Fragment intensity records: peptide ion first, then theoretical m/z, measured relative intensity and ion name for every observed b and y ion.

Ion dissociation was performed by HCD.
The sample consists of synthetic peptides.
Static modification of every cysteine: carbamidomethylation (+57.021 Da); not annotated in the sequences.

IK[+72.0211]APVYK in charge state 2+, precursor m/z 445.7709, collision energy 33
147.113	923	y1
310.176	957	y2
314.207	541	b2
385.245	341	b3
389.229	34	y6(2+)
409.245	110	y3
482.297	63	b4
506.297	999	y4
577.334	882	y5
581.366	46	b5
777.451	637	y6

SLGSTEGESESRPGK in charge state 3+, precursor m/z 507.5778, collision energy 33
147.113	123	y1
201.123	235	b2
301.187	176	y3
473.733	164	y9(2+)
544.320	215	y5
588.778	338	y11(2+)
610.773	428	b12(2+)
632.289	150	b7
632.294	150	y12(2+)
659.299	393	b13(2+)
660.805	999	y13(2+)
673.363	149	y6
687.810	294	b14(2+)
760.395	390	y7
889.437	125	y8
946.459	558	y9
1075.501	121	y10

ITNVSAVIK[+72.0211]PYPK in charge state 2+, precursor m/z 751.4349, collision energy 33
147.113	169	y1
244.166	52	y2
329.182	52	b3
428.250	37	b4
515.282	120	b5
586.320	138	b6
685.388	67	b7
817.482	784	y6
916.550	571	y7
987.587	999	y8

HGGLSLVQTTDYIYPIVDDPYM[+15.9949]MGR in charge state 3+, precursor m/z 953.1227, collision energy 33
175.119	307	y1
195.088	51	b2
232.140	43	y2
332.692	148	b7(2+)
365.193	88	b4
396.722	45	b8(2+)
447.246	182	b9(2+)
452.225	49	b5
565.309	283	b6
636.815	55	b12(2+)
655.299	177	y11(2+)
664.378	549	b7
736.831	125	y12(2+)
770.332	999	y6
792.436	445	b8
885.359	219	y7
893.484	78	b9
1000.386	274	y8
1099.455	402	y9
1109.559	802	b11
1212.539	164	y10
1272.622	900	b12
1309.592	904	y11
1385.706	733	b13
1472.655	188	y12
1548.769	300	b14

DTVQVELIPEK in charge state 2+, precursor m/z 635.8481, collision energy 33
147.113	156	y1
217.082	170	b2
276.155	79	y2
300.192	18	y5(2+)
316.150	118	b3
373.208	999	y3
444.209	69	b4
486.292	86	y4
543.277	32	b5
599.376	48	y5
672.320	23	b6
728.419	158	y6
785.404	13	b7
827.487	203	y7
955.546	130	y8
1054.614	31	y9

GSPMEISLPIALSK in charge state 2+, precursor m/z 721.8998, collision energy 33
145.061	22	b2
147.113	112	y1
234.145	277	y2
242.114	121	b3
347.229	175	y3
373.154	46	b4
418.266	307	y4
502.197	140	b5
531.350	28	y5
615.281	34	b6
628.403	999	y6
649.873	114	y12(2+)
702.313	31	b7
741.487	251	y7
815.397	15	b8
828.519	840	y8
941.603	585	y9
1070.646	585	y10
1096.571	8	b11
1201.686	233	y11
1298.739	35	y12

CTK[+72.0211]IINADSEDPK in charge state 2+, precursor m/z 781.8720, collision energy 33
147.113	178	y1
244.166	720	y2
359.193	122	y3
575.267	146	y5
690.294	177	y6
761.331	253	y7
875.374	922	y8
988.458	999	y9
1101.542	305	y10

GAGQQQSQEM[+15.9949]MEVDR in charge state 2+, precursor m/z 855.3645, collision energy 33
129.066	357	b2
175.119	960	y1
186.087	784	b3
290.146	504	y2
314.146	578	b4
389.214	461	y3
442.204	254	b5
518.257	360	y4
570.263	46	b6
649.297	454	y5
796.333	340	y6
925.375	335	y7
1053.434	363	y8
1140.466	999	y9
1268.525	454	y10
1396.583	302	y11